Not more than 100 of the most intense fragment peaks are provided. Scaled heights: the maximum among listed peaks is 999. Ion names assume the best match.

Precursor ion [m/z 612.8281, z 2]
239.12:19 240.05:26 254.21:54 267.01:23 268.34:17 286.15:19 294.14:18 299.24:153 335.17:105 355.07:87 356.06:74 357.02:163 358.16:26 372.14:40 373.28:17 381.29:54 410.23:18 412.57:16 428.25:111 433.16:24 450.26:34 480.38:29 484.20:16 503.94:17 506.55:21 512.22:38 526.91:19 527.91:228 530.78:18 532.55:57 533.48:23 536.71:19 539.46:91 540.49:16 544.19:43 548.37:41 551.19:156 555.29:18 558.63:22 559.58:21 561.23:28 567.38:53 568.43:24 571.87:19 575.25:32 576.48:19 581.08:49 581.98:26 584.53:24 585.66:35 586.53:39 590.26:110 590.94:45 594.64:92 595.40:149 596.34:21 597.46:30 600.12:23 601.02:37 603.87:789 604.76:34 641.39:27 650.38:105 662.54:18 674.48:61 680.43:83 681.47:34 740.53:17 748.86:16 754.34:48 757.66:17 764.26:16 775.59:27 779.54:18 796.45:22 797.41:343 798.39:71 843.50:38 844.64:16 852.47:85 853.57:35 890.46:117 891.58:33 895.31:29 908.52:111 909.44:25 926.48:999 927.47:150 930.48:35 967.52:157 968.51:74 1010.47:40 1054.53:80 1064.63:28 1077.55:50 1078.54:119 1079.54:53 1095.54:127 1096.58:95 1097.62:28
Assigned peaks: 335.17 -> y_3 | 450.26 -> y_4 | 551.19 -> y_5 | 650.38 -> y_6 | 797.41 -> y_7 | 926.48 -> y_8 | 1054.53 -> y_9 | 527.91 -> y_9++ | 299.24 -> b_2 | 428.25 -> b_3 | 575.25 -> b_4 | 674.48 -> b_5 | 890.46 -> b_7 | 1078.54 -> b_9 | 433.16 -> y_4-NH3 | 908.52 -> y_8-H2O | 603.87 -> parent-H2O++ | 798.39 -> y_7 13C | 891.58 -> b_7 13C | 927.47 -> y_8 13C | 1079.54 -> b_9 13C
Best hit: (cam)-LKEFVTDTSK
How sure: 0.75
Neutral mass: 1223.642 Da

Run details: The specimen is from Staphylococcus aureus subsp. aureus str. Newman. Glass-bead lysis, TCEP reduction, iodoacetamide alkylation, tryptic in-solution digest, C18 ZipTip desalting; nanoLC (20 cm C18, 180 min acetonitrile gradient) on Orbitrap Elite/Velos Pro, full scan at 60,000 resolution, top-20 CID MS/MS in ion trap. Sample details: strain: Newman; material: cells; medium: chemically defined medium without methionine; treatment: methionine addition after methionine deprivation; dose: 10 mM methionine; time: 240 min after methionine addition; method: Orbitrap Elite, label-free. Enzyme used for proteolysis: trypsin. Fragmentation: CID. Fragment tolerance: 0.5 m/z.